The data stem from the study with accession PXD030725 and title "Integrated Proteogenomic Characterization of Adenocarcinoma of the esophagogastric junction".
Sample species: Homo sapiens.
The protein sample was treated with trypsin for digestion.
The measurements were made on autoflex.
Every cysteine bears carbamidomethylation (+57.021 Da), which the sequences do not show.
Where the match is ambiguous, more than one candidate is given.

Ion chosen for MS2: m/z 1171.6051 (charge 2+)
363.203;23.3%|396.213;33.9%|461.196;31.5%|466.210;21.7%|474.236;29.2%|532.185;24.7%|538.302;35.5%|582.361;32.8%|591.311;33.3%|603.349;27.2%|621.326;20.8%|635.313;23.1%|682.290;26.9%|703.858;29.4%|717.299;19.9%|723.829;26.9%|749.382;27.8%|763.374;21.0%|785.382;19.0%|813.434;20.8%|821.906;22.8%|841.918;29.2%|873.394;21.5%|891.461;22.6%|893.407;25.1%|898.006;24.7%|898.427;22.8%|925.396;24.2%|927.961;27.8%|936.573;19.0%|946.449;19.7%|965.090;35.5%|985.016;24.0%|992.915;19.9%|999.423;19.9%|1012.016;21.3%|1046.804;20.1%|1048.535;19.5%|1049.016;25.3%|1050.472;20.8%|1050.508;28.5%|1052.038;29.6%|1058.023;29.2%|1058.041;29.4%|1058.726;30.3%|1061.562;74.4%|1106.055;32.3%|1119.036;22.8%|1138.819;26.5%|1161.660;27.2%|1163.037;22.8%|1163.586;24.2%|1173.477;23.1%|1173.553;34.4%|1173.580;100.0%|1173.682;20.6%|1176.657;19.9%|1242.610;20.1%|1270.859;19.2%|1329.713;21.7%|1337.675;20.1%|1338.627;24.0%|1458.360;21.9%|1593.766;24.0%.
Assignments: 621.326 is y5 | 898.427 is y7 +NY | 635.313 is b6 | 1106.055 is b21^2 | 1048.535 is b20-18^2 | 1049.016 is b20-17^2
ID: TPHLDALAAGGVLLDNYYTQPL
Assignment confidence: low
Other candidates: VYSTSVTGSREIKSQQSEVTR (very low)
Different peptides fit this precursor.
Measured neutral mass: 2341.196 Da